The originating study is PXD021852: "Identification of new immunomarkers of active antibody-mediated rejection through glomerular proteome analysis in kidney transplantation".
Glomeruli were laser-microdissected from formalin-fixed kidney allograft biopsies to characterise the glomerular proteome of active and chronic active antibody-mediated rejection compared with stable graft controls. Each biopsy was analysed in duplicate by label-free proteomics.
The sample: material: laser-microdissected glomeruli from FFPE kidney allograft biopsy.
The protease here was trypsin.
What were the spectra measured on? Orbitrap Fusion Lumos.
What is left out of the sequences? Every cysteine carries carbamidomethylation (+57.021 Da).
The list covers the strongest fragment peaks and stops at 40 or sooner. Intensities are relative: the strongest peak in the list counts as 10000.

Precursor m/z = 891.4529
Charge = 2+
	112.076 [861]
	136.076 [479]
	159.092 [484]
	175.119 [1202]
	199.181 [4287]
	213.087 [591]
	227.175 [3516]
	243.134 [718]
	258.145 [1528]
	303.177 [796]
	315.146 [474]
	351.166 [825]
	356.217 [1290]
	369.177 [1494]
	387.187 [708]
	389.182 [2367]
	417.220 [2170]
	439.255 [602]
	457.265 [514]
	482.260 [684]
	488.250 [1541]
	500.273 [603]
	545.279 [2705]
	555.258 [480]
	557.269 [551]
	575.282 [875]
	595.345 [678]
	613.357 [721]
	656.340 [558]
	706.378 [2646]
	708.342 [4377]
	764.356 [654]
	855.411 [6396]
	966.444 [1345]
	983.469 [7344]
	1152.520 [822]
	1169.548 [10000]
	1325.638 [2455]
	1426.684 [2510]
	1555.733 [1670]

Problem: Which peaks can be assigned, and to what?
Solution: 175.12 y1 +R, 303.18 y2 +Q, 417.22 y3 +N, 545.28 y4 +Q, 708.34 y5 +Y, 855.41 y6 +F, 983.47 y7 +Q, 1169.55 y8 +W, 1325.64 y9 +K[Formyl], 1426.68 y10 +T, 1555.73 y11 +E, 227.18 b2 +LL, 356.22 b3 +E, 457.27 b4 +T, 613.36 b5 +K[Formyl], 966.44 y7-17, 1152.52 y8-17, 439.26 b4-18, 595.35 b5-18, 199.18 a2, 243.13 internal LE, 258.15 internal TK[Formyl], 315.15 internal WQ, 369.18 internal ETK[Formyl]-18, 387.19 internal ETK[Formyl], 500.27 internal LETK[Formyl], 136.08 immonium Y, 159.09 immonium W

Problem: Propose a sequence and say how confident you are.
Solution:
1. LLETK[Formyl]WQFYQNQR - 90%

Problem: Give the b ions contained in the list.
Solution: b2, b3, b4 and b5.

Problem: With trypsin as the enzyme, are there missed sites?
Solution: None present.

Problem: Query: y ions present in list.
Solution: y1, y2, y3, y4, y5, y6, y7, y8, y9, y10 and y11.